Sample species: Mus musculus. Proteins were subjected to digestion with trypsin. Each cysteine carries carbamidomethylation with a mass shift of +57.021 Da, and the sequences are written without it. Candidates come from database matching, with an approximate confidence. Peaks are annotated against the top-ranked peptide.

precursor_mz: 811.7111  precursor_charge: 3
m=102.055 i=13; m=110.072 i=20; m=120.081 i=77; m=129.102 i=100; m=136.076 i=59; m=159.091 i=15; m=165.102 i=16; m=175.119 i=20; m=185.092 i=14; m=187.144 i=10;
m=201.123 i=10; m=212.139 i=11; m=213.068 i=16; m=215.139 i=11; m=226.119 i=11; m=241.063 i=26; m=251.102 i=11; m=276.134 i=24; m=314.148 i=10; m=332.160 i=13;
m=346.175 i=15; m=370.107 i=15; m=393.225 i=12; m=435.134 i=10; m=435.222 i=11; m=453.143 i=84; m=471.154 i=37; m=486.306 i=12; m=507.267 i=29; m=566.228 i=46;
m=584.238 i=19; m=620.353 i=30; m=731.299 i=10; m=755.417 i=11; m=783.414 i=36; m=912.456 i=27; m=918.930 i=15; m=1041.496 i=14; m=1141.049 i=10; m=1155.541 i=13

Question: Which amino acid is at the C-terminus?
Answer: Residue: arginine (R).

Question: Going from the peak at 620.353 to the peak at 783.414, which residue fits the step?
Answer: The match is tyrosine (Y): gap 163.061, residue mass 163.063.

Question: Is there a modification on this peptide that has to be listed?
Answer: No modifications to list.

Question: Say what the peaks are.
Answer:
175.119: y1
393.225: y3
507.267: y4
620.353: y5
783.414: y6
912.456: y7
1041.496: y8
1155.541: y9
251.102: b2
435.222: b4
346.175: b3-H2O
102.055: imm(E)
120.081: imm(F)
136.076: imm(Y)

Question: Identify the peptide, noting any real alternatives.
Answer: YSIALSDIGDNENEEYLNFAR (99%)

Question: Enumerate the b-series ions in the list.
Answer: b2 and b4.

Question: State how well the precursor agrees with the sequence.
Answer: The m/z calculates to 811.7117, so the error is -0.7 ppm.

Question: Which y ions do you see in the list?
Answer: y1, y3, y4, y5, y6, y7, y8 and y9.